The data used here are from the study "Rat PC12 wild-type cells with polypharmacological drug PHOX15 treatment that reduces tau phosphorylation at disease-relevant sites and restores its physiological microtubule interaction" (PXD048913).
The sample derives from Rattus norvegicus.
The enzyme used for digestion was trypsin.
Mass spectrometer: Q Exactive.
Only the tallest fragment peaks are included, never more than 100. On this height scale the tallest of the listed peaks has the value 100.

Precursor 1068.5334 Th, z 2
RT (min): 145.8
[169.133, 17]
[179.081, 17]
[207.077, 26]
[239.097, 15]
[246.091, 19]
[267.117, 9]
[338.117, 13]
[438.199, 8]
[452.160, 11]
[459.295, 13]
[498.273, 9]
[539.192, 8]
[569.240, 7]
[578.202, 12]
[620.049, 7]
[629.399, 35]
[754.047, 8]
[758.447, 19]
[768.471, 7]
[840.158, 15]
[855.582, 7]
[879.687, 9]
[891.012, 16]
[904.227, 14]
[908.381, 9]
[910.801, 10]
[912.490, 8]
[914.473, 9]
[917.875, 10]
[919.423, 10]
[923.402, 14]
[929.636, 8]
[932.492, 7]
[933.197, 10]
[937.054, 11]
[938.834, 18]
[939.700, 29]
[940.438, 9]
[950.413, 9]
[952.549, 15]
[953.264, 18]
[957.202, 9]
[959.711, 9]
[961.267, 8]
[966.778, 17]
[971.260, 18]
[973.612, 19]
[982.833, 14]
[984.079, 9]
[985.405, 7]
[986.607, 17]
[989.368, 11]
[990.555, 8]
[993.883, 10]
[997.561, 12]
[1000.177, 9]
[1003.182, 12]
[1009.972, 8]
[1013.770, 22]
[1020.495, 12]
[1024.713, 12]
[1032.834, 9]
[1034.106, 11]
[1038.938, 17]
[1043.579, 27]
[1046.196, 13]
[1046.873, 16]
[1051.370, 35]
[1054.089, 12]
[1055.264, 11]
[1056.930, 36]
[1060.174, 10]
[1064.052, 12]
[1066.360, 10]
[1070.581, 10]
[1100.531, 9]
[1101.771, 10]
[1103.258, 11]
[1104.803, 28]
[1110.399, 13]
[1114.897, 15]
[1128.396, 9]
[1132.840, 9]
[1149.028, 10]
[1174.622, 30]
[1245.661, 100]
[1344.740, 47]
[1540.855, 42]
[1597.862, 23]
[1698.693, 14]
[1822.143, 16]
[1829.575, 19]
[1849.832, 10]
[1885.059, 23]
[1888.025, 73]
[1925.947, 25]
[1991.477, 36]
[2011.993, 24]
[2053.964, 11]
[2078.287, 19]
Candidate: (carb)-YMNSGPVVAMVWEGLNVVK, 85%
Theoretical neutral mass: 2135.0544 Da
Mass error: -1.0 ppm
Share of listed intensity explained: 26%
Bond coverage: 12 of 18
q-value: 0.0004
From protein: Nucleoside diphosphate kinase B (Nme2, P19804)
Residues: 67-85
Species: Rattus norvegicus
Precursor neutral mass: 2135.052 Da
Annotated peaks: {"y4": 459.295, "y6": 629.399, "y7": 758.447, "y9": 1043.579, "y10": 1174.622, "y11": 1245.661, "y12": 1344.740, "y14": 1540.855, "y15": 1597.862, "b1": 207.077, "b2": 338.117, "b3": 452.160, "b4": 539.192, "b5-H2O": 578.202, "a1": 179.081, "internal PVVAM": 498.273}